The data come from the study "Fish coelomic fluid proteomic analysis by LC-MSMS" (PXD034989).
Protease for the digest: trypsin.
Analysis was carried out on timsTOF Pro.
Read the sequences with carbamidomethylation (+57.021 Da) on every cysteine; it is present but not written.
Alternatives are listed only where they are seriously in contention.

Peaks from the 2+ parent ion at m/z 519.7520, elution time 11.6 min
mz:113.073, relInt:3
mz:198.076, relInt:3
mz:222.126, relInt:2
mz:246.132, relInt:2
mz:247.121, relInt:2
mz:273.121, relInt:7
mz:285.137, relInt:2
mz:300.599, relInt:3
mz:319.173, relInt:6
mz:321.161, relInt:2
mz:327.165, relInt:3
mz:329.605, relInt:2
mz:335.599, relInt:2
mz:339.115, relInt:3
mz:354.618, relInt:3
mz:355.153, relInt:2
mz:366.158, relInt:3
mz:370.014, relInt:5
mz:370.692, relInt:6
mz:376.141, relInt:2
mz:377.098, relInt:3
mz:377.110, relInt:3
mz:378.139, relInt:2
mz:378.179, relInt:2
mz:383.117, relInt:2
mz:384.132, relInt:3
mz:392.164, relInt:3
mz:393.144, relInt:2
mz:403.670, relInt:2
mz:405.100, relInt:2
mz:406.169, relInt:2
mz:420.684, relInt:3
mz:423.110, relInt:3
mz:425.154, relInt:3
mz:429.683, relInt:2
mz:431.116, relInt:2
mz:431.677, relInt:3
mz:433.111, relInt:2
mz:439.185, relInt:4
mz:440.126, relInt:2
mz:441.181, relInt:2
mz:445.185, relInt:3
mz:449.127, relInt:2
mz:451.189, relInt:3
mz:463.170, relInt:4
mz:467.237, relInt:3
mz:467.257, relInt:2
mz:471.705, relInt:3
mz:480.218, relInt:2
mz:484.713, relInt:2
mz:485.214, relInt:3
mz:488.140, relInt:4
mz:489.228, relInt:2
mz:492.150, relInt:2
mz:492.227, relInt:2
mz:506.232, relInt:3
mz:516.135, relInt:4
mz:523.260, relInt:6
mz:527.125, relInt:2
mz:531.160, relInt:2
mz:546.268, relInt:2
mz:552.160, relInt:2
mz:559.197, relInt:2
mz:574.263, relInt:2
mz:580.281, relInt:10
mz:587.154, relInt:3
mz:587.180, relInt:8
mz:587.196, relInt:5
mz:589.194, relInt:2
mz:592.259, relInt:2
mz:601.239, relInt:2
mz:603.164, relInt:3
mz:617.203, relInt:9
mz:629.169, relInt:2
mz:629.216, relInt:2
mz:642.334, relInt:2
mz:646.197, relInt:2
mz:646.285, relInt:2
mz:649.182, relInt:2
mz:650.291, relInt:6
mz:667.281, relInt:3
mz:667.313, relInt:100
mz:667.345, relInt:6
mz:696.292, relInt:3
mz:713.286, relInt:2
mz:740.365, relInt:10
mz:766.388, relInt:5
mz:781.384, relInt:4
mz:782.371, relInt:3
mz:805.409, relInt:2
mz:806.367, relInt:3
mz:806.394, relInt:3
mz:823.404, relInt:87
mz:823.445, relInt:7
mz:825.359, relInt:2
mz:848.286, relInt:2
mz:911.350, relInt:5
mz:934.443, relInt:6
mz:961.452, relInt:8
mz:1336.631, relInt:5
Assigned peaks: 273.121 b3; 319.173 y3; 467.237 y10-H2O^2; 506.232 y5-NH3; 523.260 y5; 580.281 y6; 650.291 y7-NH3; 667.313 y7; 766.388 y8; 805.409 y9-H2O; 806.367 y9-NH3; 823.404 y9; 934.443 y10-NH3
Ranking:
- SQGVSGGFSGR (high, 99%)
Mods: none; Elemental formula: C42H67N15O16; Calculated mass: 1037.4890 Da; Precursor mass error: +0.4 ppm; Explained intensity: 48%; Neutral mass: 1037.489 Da